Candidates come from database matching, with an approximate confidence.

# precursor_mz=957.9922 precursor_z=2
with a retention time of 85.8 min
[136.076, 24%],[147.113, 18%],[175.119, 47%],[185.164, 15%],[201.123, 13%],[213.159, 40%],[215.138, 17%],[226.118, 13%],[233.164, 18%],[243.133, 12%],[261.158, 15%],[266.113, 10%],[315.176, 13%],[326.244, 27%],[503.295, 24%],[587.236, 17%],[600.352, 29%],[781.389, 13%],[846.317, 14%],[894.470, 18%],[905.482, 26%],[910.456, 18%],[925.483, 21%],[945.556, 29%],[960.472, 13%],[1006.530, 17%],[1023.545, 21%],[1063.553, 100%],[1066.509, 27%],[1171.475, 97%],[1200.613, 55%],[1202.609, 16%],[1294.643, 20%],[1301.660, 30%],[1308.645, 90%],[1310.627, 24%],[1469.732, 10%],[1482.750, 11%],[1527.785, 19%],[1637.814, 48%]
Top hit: FLQGPATHGTFGTPQSLR [99%]
Mass error: -2.6 ppm; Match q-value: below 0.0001
Peak annotations:
  175.119 y1+
  226.118 int. GPA
  233.164 a2+
  261.158 b2+
  503.295 y4+
  600.352 y5+
  905.482 y8+
  1006.530 y9+
  1063.553 y10+
  1200.613 y11+
  1301.660 y12+
  1469.732 y14+
  1637.814 y16-NH3+

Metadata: The biological source of the sample is Schistosoma mansoni. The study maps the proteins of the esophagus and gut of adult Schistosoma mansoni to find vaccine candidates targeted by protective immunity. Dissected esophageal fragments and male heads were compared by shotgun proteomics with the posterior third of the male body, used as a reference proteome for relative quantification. Conditions of this sample: material: male head; time: adult, 45 days after mouse infection; sex: male. Proteolysis: trypsin.